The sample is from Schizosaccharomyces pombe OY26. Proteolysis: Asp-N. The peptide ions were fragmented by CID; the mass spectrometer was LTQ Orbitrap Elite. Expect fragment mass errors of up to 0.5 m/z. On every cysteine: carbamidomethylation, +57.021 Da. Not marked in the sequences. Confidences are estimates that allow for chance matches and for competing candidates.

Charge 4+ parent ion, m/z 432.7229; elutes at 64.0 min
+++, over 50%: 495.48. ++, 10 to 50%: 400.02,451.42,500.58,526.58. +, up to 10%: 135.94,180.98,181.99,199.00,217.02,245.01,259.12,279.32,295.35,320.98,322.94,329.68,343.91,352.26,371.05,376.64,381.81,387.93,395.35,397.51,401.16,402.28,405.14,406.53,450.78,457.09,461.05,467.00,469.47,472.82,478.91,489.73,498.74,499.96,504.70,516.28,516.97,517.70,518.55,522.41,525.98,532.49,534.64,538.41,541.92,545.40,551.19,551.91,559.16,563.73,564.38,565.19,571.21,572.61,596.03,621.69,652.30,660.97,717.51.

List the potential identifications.
DEDQLKSNPIRHLY
Posterior probability: 0.99
Also possible: -

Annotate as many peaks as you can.
495.48  y12+++
400.02  y6++ or b7-H2O++
500.58  y8++
532.49  y13-H2O+++
217.02  a2 or y3++
245.01  b2
717.51  b12++
135.94  immonium Y

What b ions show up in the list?
b2 and b12.

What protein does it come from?
Probable arginine--tRNA ligase, cytoplasmic (mrs1, O74781), residues 206 to 219.